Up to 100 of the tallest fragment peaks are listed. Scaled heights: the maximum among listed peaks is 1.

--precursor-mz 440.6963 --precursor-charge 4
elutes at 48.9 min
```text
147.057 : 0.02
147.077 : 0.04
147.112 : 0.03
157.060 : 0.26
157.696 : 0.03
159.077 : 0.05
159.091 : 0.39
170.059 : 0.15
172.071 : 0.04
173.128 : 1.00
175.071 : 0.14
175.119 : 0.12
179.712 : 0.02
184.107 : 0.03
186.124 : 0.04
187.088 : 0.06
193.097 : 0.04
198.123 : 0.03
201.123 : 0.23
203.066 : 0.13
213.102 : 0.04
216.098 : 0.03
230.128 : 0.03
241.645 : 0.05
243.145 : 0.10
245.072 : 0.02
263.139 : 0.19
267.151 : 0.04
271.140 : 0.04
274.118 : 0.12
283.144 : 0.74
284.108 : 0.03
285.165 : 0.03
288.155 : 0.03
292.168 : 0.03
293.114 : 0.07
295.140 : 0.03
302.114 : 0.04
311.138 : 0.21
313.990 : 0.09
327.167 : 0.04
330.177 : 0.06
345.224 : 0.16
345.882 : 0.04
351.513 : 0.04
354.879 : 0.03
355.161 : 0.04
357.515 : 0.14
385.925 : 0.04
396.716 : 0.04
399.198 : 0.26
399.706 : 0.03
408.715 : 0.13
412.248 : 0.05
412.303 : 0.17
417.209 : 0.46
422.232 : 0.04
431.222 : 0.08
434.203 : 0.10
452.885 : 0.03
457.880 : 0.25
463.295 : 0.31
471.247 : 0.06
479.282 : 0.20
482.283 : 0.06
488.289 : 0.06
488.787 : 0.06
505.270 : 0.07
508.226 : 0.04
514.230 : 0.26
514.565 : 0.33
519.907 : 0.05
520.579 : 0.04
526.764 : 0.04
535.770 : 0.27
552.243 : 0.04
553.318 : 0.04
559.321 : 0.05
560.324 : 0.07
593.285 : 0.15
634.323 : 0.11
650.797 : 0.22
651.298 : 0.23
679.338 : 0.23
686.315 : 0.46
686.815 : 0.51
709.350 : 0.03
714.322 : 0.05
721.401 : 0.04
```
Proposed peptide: SDWADDERDTSHGLR [confident]
Formula: C71H106N24O29
Calculated mass: 1758.7558 Da
Mass error: +0.2 ppm
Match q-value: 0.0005
Observed mass: 1758.756 Da
Residues whose order the peaks leave open: S1-D2, R8-T10, G13-L14
Peak identities:
175.119: y1+
345.224: y3+
482.283: y4+
241.645: y4++
285.165: y5++
471.247: y8++
535.770: y9++
357.515: y9+++
593.285: y10++
650.797: y11++
434.203: y11+++
686.315: y12++
457.880: y12+++
519.907: y13+++
203.066: b2+
526.764: y9-H2O++
175.071: a2+
159.091: immonium W
651.298: y11++ isotope
686.815: y12++ isotope

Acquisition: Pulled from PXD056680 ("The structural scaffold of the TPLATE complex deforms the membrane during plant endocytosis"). Material from Arabidopsis thaliana was analysed. Digestion enzyme: trypsin.